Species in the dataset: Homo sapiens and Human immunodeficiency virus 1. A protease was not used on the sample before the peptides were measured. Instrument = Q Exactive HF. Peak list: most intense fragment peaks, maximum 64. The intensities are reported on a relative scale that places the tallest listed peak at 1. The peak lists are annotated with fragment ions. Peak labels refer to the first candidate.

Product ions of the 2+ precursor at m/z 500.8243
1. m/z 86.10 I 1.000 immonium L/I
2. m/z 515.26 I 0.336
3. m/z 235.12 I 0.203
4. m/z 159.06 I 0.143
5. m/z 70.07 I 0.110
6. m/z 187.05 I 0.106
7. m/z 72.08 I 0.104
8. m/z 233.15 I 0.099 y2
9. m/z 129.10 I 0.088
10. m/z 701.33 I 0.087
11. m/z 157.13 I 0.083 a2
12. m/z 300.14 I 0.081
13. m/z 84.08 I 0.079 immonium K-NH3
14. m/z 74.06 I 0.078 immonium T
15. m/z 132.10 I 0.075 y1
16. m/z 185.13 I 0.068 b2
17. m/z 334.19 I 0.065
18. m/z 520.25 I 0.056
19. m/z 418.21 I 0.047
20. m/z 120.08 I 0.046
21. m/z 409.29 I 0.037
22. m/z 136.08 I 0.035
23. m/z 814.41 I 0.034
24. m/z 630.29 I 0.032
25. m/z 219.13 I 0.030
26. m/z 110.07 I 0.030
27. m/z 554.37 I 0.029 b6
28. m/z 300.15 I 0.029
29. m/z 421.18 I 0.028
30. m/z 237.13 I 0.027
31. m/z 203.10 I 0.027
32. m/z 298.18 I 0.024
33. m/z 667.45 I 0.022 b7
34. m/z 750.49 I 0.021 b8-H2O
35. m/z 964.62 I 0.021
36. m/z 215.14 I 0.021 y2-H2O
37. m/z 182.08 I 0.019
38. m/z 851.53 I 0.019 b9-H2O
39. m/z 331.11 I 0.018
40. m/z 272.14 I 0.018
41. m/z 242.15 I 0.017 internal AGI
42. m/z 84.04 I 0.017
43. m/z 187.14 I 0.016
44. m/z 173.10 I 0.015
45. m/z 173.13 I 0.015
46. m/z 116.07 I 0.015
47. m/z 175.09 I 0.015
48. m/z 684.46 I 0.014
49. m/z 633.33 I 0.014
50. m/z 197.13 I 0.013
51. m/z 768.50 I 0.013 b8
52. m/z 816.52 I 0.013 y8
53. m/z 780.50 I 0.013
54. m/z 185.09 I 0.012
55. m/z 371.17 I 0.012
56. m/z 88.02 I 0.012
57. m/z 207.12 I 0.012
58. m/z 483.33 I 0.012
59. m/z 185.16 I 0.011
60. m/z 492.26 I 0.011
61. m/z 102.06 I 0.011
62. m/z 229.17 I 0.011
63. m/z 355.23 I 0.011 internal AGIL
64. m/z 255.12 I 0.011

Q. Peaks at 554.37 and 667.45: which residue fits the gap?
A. gap=113.08; residue=leucine or isoleucine (L/I); residue mass=113.08

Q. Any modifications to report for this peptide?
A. No reportable modification.

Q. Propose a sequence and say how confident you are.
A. IAKAGILTTL [almost certain, 99%]

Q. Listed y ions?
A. y1, y2 and y8.

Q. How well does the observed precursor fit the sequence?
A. We calculate m/z 500.8237, so the error is +1.2 ppm.